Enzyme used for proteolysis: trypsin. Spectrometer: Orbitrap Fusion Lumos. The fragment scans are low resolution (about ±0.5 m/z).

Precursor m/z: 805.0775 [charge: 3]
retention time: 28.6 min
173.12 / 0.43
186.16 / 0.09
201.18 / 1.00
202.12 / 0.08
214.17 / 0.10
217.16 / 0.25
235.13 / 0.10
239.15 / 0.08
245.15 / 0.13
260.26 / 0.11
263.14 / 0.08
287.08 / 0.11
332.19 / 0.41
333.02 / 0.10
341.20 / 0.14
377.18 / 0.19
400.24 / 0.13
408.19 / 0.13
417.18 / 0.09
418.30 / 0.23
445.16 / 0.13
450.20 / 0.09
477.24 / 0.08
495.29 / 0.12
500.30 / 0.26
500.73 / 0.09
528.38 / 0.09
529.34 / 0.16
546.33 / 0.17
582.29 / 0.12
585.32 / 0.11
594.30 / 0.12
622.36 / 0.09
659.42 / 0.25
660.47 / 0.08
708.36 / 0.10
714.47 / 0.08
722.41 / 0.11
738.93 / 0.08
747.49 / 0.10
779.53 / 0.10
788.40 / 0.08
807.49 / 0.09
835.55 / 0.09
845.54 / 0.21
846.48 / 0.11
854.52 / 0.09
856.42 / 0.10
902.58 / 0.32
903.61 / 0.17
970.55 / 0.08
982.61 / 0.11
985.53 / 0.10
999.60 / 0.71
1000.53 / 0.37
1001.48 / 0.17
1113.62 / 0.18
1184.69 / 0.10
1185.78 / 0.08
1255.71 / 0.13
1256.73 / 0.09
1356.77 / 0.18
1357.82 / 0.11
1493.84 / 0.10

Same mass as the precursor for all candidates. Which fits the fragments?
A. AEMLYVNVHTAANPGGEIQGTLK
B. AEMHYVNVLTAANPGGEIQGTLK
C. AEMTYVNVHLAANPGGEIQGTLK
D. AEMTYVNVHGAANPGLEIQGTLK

AEMLYVNVHTAANPGGEIQGTLK (A).

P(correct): 0.99
Peak assignments: 173.12: a2, 201.18: b2, 260.26: y2, 332.19: b3, 400.24: y4-H2O, 418.30: y4, 445.16: b4, 500.30: y10 2+, 528.38: y5-H2O, 529.34: y5-NH3 or b9 2+, 546.33: y5, 659.42: y6, 660.47: y6 M+1, 747.49: y15 2+ or b14-H2O 2+, 788.40: y7, 845.54: y8, 846.48: y8 M+1, 902.58: y9, 982.61: y10-NH3, 999.60: y10, 1000.53: y10 M+1, 1113.62: y11, 1184.69: y12, 1185.78: y12 M+1, 1255.71: y13, 1256.73: y13 M+1, 1356.77: y14, 1357.82: y14 M+1, 1493.84: y15